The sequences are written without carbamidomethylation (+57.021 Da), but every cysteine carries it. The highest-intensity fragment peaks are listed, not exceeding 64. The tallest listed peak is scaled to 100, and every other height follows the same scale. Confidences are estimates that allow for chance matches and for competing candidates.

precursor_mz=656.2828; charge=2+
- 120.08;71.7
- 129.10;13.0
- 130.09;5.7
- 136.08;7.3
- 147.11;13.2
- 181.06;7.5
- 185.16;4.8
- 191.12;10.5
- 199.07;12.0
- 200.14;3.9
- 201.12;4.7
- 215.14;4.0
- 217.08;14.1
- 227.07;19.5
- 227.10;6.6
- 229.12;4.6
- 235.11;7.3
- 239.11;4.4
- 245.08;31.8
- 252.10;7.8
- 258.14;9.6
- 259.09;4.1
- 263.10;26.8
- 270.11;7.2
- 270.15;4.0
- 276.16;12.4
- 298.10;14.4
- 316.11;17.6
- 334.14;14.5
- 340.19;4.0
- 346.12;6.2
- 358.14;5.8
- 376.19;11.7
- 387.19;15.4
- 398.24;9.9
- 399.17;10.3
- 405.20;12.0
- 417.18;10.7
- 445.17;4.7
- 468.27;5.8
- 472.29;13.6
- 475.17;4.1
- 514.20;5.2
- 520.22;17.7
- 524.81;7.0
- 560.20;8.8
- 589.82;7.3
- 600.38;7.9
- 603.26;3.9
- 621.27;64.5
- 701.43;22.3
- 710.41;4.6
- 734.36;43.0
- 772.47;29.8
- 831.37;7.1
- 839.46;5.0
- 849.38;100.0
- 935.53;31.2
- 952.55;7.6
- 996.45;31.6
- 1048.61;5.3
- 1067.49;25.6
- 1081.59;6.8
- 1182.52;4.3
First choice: EDAFDITDEEK
Estimated probability: 0.99
Other possibilities: none
Chemical formula: C55H82N12O25 | Monoisotopic mass: 1310.5514 Da | Matched intensity: 70% | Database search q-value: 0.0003 | Protein match: GTP cyclohydrolase 1 (folE, A5FHM7) | Location: 26-36 | Taxon: Flavobacterium johnsoniae | Neutral mass: 1310.551 Da
Peak labels: 120.08 immonium F; 129.10 y1-H2O; 130.09 y1-NH3; 147.11 y1; 201.12 int(DI-CO); 215.14 int(IT); 217.08 a2; 227.07 b2-H2O; 229.12 int(DI); 235.11 int(FD-CO); 245.08 b2; 258.14 y2-H2O; 259.09 int(EE); 263.10 int(FD); 276.16 y2; 298.10 b3-H2O; 316.11 b3; 334.14 int(DAF); 346.12 int(TDE); 376.19 int(FDI); 387.19 y3-H2O; 405.20 y3; 445.17 b4-H2O; 475.17 int(TDEE); 520.22 y4; 560.20 b5-H2O; 603.26 y5-H2O; 621.27 y5; 734.36 y6; 831.37 y7-H2O; 849.38 y7; 996.45 y8; 1067.49 y9; 1182.52 y10

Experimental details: The analysed material came from Flavobacterium johnsoniae UW101. Recorded for this sample: strain: UW101; extract: SDS-PAGE gel bands, trypsin digest. Digestion enzyme: trypsin. Recorded on Orbitrap Fusion Lumos.